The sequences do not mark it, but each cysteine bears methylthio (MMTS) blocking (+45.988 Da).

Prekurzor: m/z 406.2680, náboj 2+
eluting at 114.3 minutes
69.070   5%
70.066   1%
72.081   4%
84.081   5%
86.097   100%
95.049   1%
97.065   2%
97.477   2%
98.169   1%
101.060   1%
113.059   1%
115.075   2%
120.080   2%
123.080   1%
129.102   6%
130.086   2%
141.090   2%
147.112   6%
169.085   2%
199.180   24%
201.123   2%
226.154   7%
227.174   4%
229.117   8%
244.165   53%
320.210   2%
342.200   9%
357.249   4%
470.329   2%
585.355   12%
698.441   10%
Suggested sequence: ILDLLPK
Confidence in the match: very strong
Formula: C39H70N8O10; Neutral mass: 810.521 Da
Identified fragments:
- 147.112: y1+
- 244.165: y2+
- 357.249: y3+
- 470.329: y4+
- 585.355: y5+
- 698.441: y6+
- 227.174: b2+
- 342.200: b3+
- 129.102: y1-H2O+
- 130.086: y1-NH3+
- 226.154: y2-H2O+
- 199.180: a2+
- 201.123: int(LD-CO)
- 229.117: int(LD)
- 70.066: immonium P
- 84.081: immonium K-NH3
- 86.097: immonium L/I

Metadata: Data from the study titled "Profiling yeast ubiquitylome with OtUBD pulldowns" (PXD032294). This one is from Saccharomyces cerevisiae. Sample details: material: whole cell lysate, affinity pulldown eluate; medium: YPD; time: mid-exponential phase. Digest: trypsin. Acquisition was done on Q Exactive.